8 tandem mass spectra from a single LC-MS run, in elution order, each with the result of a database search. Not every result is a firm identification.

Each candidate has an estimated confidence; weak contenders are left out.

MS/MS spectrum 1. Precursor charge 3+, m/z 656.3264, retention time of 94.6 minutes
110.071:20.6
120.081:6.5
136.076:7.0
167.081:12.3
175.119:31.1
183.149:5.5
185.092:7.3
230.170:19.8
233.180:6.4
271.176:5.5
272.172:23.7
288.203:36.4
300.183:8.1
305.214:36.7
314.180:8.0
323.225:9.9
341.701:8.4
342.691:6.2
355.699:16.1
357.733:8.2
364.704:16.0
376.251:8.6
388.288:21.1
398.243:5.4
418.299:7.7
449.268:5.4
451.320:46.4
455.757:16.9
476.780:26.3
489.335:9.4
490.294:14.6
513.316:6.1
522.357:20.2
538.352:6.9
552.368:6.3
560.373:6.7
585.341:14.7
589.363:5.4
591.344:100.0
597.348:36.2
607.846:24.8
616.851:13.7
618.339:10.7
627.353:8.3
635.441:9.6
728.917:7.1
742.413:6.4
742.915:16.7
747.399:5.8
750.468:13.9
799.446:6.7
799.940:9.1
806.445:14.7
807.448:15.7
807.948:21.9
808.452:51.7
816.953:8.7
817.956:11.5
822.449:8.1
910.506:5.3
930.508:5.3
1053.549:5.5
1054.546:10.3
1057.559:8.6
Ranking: {"(tmtpro)-ALS(ph)RQLS(ph)SGVSEIR": "85%", "none of these": "15%"}
Ions assigned: 175.119 [y1], 271.176 [y2-NH3], 288.203 [y2], 305.214 [intact tag], 357.733 [b4-H3PO4²⁺], 376.251 [b1], 489.335 [b2], 585.341 [y5-H2O], 747.399 [y7], 1057.559 [y10-H3PO4]

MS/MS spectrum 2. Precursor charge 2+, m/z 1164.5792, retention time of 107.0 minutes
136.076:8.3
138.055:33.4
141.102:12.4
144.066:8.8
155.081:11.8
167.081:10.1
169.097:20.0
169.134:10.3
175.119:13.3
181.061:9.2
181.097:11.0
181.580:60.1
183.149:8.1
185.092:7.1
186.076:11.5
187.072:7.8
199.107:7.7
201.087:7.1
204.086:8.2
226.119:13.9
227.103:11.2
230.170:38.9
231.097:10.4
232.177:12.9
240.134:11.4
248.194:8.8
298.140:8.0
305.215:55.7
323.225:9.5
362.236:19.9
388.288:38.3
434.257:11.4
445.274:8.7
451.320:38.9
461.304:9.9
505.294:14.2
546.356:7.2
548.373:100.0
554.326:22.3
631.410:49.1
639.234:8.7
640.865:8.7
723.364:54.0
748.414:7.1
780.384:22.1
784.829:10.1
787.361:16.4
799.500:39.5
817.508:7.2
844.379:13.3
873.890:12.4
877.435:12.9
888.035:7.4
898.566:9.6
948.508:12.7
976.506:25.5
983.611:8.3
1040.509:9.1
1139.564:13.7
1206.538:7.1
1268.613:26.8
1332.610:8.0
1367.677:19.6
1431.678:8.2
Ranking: {"(tmtpro)-GM(ox)YDGPVYEVPAT(ph)PK(tmtpro)": "99%"}
Ions assigned: 136.076 [immonium Y], 305.215 [intact tag], 362.236 [b1], 445.274 [b2-CH4SO], 451.320 [y1], 548.373 [y2], 631.410 [y3-H3PO4], 723.364 [b4-CH4SO], 780.384 [b5-CH4SO], 787.361 [b4], 799.500 [y5-H3PO4], 844.379 [b5], 877.435 [b6-CH4SO], 898.566 [y6-H3PO4], 976.506 [b7-CH4SO], 1040.509 [b7], 1139.564 [b8-CH4SO], 1268.613 [b9-CH4SO], 1332.610 [b9], 1367.677 [b10-CH4SO], 1431.678 [b10]

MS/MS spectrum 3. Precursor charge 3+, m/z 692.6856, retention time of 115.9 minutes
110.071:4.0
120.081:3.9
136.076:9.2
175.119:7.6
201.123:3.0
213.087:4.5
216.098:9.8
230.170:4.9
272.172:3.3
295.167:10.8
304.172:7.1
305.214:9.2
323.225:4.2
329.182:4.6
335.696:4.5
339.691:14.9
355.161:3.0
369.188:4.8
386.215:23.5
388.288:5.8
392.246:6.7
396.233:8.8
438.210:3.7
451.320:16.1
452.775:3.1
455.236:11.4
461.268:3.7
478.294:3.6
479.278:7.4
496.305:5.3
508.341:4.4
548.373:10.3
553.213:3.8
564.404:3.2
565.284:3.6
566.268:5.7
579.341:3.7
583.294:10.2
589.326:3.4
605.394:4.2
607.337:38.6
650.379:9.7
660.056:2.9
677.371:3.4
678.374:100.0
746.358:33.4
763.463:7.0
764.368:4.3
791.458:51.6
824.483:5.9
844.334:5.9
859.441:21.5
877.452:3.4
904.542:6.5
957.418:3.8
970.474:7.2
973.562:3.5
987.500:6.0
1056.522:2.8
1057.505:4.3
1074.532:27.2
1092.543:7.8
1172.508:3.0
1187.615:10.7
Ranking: {"(tmtpro)-SSQALLSQLYQS(ph)PNR": "99%"}
Ions assigned: 136.076 [immonium Y], 175.119 [y1], 201.123 [internal LS], 216.098 [internal SQ], 305.214 [intact tag], 329.182 [internal LSQ], 369.188 [y3-NH3], 386.215 [y3], 392.246 [b1], 455.236 [y4-H3PO4], 461.268 [b2-H2O], 479.278 [b2], 553.213 [y4], 579.341 [a3], 583.294 [y5-H3PO4], 589.326 [b3-H2O], 607.337 [b3], 650.379 [a4], 678.374 [b4], 746.358 [y6-H3PO4], 763.463 [a5], 791.458 [b5], 844.334 [y6], 859.441 [y7-H3PO4], 904.542 [b6], 957.418 [y7], 973.562 [b7-H2O], 987.500 [y8-H3PO4], 1074.532 [y9-H3PO4], 1172.508 [y9], 1187.615 [y10-H3PO4]

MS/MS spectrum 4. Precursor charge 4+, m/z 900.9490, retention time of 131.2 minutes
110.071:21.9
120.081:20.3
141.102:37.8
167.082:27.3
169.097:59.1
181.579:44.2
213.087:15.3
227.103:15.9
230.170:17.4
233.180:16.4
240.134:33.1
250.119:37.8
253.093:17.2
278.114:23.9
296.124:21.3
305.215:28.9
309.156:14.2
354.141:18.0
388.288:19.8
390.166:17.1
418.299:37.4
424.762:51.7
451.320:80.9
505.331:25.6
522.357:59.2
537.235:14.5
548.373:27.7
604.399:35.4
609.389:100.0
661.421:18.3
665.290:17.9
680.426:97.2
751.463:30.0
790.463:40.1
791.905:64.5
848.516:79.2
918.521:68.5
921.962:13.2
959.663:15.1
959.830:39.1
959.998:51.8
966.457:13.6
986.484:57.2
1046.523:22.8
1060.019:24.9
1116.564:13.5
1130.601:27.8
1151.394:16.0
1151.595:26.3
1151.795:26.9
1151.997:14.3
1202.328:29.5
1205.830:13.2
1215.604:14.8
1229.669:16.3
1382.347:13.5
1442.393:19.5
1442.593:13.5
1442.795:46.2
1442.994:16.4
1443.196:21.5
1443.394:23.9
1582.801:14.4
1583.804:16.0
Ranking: {"(tmtpro)-LSVGEQPDVTHDPYEFLQS(ph)PEPAASAK(tmtpro)": "99%"}
Ions assigned: 110.071 [immonium H], 120.081 [immonium F], 141.102 [internal PA-CO], 169.097 [internal PA], 213.087 [internal PD], 227.103 [internal PE], 240.134 [internal PAA], 253.093 [internal HD], 305.215 [intact tag], 354.141 [internal THD], 390.166 [internal PYE], 418.299 [b1], 424.762 [y6²⁺], 451.320 [y1], 505.331 [b2], 522.357 [y2], 537.235 [internal PYEF], 604.399 [b3], 609.389 [y3], 661.421 [b4], 665.290 [internal PDVTHD], 680.426 [y4], 751.463 [y5], 790.463 [b5], 791.905 [b12²⁺], 848.516 [y6], 918.521 [b6], 921.962 [b14²⁺], 986.484 [b15²⁺], 1060.019 [b16²⁺], 1116.564 [b17²⁺], 1130.601 [b8], 1229.669 [b9], 1582.801 [b12], 1583.804 [b12+i]

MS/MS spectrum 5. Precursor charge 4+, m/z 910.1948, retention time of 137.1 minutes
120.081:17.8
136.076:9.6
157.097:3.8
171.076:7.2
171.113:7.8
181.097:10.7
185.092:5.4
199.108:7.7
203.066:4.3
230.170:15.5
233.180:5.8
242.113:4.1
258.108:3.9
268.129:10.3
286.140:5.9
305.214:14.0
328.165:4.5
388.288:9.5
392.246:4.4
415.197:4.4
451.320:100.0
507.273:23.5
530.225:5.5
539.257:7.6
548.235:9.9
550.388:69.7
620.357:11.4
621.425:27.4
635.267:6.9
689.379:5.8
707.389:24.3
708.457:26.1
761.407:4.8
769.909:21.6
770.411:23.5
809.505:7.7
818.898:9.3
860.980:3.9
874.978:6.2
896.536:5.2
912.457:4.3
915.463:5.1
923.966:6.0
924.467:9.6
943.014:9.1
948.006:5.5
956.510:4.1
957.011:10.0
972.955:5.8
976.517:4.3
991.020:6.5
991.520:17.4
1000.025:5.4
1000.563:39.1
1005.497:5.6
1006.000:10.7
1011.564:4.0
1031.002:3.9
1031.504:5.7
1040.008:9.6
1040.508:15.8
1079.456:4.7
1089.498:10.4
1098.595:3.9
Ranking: {"(tmtpro)-SDISPLT(ph)PRESS(ph)PLYSPTFSDSTSAVK(tmtpro)": "75%", "(tmtpro)-SDISPLT(ph)PRES(ph)SPLYSPTFSDSTSAVK(tmtpro)": "20%"}
Ions assigned, taking the likeliest candidate: 120.081 [immonium F], 136.076 [immonium Y], 157.097 [internal SP-CO], 171.113 [internal AV], 181.097 [internal PT-H2O], 185.092 [internal SP], 199.108 [internal PT], 203.066 [internal SD], 268.129 [internal SPT-H2O], 286.140 [internal SPT], 305.214 [intact tag], 392.246 [b1], 451.320 [y1], 507.273 [b2], 548.235 [internal PTFSD], 550.388 [y2], 620.357 [b3], 621.425 [y3], 635.267 [internal PTFSDS], 689.379 [b4-H2O], 707.389 [b4], 708.457 [y4], 809.505 [y5], 818.898 [b12-H3PO4²⁺], 896.536 [y6], 923.966 [b14-H3PO4²⁺], 924.467 [b14-H3PO4²⁺+i], 972.955 [b14²⁺], 1000.563 [b7-H3PO4], 1005.497 [b15-H3PO4²⁺], 1006.000 [b15-H3PO4²⁺+i], 1011.564 [y7], 1089.498 [b16-NH3²⁺], 1098.595 [y8]

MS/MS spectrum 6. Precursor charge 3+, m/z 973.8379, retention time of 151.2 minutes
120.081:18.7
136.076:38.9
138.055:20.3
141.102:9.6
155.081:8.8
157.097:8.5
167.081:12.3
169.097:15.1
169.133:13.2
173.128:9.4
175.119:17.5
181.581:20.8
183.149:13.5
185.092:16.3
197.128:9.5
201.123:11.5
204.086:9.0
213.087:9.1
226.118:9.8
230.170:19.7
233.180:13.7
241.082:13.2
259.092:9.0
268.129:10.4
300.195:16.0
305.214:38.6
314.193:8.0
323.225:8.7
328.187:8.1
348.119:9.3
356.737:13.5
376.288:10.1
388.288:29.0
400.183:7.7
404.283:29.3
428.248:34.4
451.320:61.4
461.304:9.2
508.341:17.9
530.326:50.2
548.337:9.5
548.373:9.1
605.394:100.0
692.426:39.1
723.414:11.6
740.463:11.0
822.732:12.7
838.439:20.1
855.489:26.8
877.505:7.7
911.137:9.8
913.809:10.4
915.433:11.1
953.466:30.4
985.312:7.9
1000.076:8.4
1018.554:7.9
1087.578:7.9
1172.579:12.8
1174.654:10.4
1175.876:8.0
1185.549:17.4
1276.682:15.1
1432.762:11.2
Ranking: {"(tmtpro)-VGS(ph)PLDYSLVDLPSTNGQSPGK(tmtpro)": "99%"}
Ions assigned: 136.076 [immonium Y], 155.081 [internal PG], 157.097 [internal PS-CO], 167.081 [internal PS-H2O], 173.128 [internal SL-CO], 185.092 [internal PS], 201.123 [internal SL], 305.214 [intact tag], 328.187 [internal LVD], 376.288 [a1], 400.183 [internal PSTN], 404.283 [b1], 451.320 [y1], 461.304 [b2], 508.341 [y2], 530.326 [b3-H3PO4], 605.394 [y3], 692.426 [y4], 740.463 [b5-H3PO4], 838.439 [b5], 855.489 [b6-H3PO4], 877.505 [y6], 953.466 [b6], 1018.554 [b7-H3PO4], 1185.549 [b8-H2O], 1276.682 [y10], 1432.762 [b11-H3PO4]

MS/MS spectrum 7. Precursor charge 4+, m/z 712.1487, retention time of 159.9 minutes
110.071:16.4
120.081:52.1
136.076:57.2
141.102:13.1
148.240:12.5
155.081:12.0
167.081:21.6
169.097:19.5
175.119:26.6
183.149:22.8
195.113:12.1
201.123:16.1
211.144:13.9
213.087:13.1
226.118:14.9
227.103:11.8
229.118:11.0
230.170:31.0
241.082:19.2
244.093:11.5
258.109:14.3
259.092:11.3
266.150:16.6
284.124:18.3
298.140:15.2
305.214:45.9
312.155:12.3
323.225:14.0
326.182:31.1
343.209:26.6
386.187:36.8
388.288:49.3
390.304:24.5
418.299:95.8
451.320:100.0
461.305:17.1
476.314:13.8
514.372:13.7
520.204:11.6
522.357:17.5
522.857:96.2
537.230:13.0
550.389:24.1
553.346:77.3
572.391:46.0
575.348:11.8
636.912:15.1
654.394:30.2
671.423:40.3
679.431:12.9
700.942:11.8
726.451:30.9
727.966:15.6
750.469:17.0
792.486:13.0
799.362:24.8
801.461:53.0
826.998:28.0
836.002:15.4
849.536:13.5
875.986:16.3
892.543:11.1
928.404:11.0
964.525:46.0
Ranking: {"(tmtpro)-LPPK(tmtpro)VES(ph)LESLYFTPIPAR": "99%"}
Ions assigned: 120.081 [immonium F], 136.076 [immonium Y], 141.102 [internal PA-CO], 169.097 [internal PA], 175.119 [y1], 183.149 [internal PI-CO], 195.113 [internal PP], 201.123 [internal SL], 211.144 [internal PI], 229.118 [internal VE], 305.214 [intact tag], 326.182 [y3-NH3], 343.209 [y3], 390.304 [a1], 418.299 [b1], 522.857 [b4²⁺], 553.346 [y5], 572.391 [b5²⁺], 636.912 [b6²⁺], 654.394 [y6], 671.423 [b7-H3PO4²⁺], 727.966 [b8-H3PO4²⁺], 792.486 [b9-H3PO4²⁺], 801.461 [y7], 836.002 [b10-H3PO4²⁺], 875.986 [b10-H2O²⁺], 892.543 [b11-H3PO4²⁺], 964.525 [y8]

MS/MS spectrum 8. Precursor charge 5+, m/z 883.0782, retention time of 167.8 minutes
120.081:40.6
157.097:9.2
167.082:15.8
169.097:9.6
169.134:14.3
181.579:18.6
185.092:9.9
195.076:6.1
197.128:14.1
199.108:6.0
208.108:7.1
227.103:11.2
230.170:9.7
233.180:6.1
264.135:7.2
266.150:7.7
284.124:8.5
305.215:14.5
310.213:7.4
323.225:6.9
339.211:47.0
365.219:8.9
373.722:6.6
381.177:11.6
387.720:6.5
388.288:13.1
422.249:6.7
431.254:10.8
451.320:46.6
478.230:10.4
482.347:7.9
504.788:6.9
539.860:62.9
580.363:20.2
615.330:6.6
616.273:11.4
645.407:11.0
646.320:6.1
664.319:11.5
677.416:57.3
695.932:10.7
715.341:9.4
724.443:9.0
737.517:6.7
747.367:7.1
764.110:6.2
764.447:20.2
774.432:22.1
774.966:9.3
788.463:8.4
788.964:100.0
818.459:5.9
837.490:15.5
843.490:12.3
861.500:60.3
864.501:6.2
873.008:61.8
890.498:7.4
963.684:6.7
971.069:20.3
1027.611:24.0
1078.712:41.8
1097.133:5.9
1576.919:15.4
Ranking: {"(tmtpro)-K(tmtpro)ILDPNTGEPAPVLSS(ph)PPPADVSTFLAFPSPEK(tmtpro)": "70%", "(tmtpro)-K(tmtpro)ILDPNTGEPAPVLSSPPPADVS(ph)TFLAFPSPEK(tmtpro)": "15%", "(tmtpro)-K(tmtpro)ILDPNTGEPAPVLSSPPPADVST(ph)FLAFPSPEK(tmtpro)": "10%", "(tmtpro)-K(tmtpro)ILDPNTGEPAPVLS(ph)SPPPADVSTFLAFPSPEK(tmtpro)": "10%"}
Ions assigned, taking the likeliest candidate: 120.081 [immonium F], 157.097 [internal PS-CO], 167.082 [internal PS-H2O], 169.097 [internal PA], 169.134 [internal PV-CO], 185.092 [internal PS], 197.128 [internal PV], 199.108 [internal EP-CO], 227.103 [internal EP], 266.150 [internal PAP], 284.124 [internal GEP], 305.215 [intact tag], 310.213 [internal PVL], 339.211 [y3²⁺], 365.219 [internal PAPV], 373.722 [y4-H2O²⁺], 381.177 [internal PPAD], 422.249 [y5-H2O²⁺], 431.254 [y5²⁺], 451.320 [y1], 478.230 [internal PPPAD], 482.347 [b3²⁺], 504.788 [y6²⁺], 539.860 [b4²⁺], 580.363 [y2], 645.407 [b6²⁺], 677.416 [y3], 695.932 [b7²⁺], 724.443 [b8²⁺], 737.517 [b1], 764.447 [y4], 788.964 [b9²⁺], 837.490 [b10²⁺], 843.490 [y5-H2O], 861.500 [y5], 864.501 [b11-NH3²⁺], 873.008 [b11²⁺], 963.684 [b3], 971.069 [b13²⁺], 1027.611 [b14²⁺], 1078.712 [b4], 1576.919 [b9]

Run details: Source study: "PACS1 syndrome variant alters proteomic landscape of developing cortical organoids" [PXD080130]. Species sampled: Homo sapiens. Experimental condition: material: cortical organoids. The proteins underwent trypsin digestion. Instrument = Orbitrap Fusion Lumos; fragmentation = HCD.